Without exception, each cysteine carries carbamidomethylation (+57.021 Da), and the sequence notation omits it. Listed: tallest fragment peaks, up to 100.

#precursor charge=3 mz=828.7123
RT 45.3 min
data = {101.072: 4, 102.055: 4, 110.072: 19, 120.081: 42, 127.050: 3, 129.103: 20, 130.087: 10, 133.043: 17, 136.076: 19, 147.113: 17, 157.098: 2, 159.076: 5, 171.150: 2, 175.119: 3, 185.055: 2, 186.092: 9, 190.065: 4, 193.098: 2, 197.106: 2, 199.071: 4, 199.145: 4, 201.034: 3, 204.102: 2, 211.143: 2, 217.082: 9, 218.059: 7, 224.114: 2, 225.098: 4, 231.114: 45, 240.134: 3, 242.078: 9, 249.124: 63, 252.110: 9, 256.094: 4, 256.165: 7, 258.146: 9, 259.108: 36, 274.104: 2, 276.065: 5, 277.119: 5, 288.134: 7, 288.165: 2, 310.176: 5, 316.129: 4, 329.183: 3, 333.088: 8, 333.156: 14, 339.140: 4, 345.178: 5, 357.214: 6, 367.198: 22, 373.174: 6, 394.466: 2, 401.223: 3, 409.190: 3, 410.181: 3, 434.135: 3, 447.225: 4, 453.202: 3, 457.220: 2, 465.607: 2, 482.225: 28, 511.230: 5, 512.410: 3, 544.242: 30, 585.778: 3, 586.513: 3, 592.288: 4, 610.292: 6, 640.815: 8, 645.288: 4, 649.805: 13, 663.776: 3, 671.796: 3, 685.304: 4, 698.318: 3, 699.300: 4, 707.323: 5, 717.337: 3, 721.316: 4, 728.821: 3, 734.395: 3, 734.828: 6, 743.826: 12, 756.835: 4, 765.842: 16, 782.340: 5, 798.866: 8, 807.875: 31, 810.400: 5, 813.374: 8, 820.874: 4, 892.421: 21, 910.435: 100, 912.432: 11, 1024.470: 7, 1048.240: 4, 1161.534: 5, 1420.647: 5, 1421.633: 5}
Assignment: EFGCDTGVVVTASHNPPAYN(+0.98)GYK, 99%
Mods: deamidation on N20 | Formula: C109H158N28O37S | Theoretical neutral mass: 2483.1063 Da | Share of listed intensity explained: 63% | Backbone bonds with an ion: 11 of 22 | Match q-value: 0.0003 | From protein: Phospho-sugar mutase (pgcA, A0A0B7H150) | Residues: 141-163 | Precursor neutral mass: 2483.115 Da
Peaks accounted for: y8 at 910.44; a2 at 249.12; imm. F at 120.08; b2-H2O at 259.11; int(PPAYN(+0.98)) at 544.24; y4 at 482.23; y3 at 367.20; y1-H2O at 129.10; imm. H at 110.07; imm. Y at 136.08; imm. C(cam) at 133.04; y1 at 147.11; y1-NH3 at 130.09; int(DT) at 217.08; int(HN) at 252.11; int(TGV) at 258.15; y7 at 813.37; int(GCD) at 333.09; int(GVV) at 256.17; int(GC) at 218.06; y9 at 1024.47; int(DTGV) at 373.17; int(TGVV) at 357.21; int(CD) at 276.07; y2 at 310.18; y13 at 1420.65; b2 at 277.12; y10 at 1161.53; int(TG) at 159.08; int(DTG-H2O) at 256.09; y5 at 645.29; y6-NH3 at 699.30; a1 at 102.06; b3-H2O at 316.13; int(SHN) at 339.14; int(VV) at 199.15; int(SH) at 225.10; int(GC-CO) at 190.07; int(DT-H2O) at 199.07; int(GCDT) at 434.14; int(ASHN) at 410.18; int(TGV-H2O) at 240.13; int(VV-CO) at 171.15; int(DTG) at 274.10; int(HN-CO) at 224.11; int(GV) at 157.10; int(SH-CO) at 197.11

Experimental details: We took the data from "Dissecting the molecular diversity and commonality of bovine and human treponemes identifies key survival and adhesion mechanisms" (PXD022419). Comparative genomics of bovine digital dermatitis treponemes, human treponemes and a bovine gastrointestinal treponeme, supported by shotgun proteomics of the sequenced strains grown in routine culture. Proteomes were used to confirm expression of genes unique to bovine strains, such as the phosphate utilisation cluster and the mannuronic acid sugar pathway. Experimental condition: material: cell pellet. Proteins were digested with trypsin. The measurements were made on Q Exactive.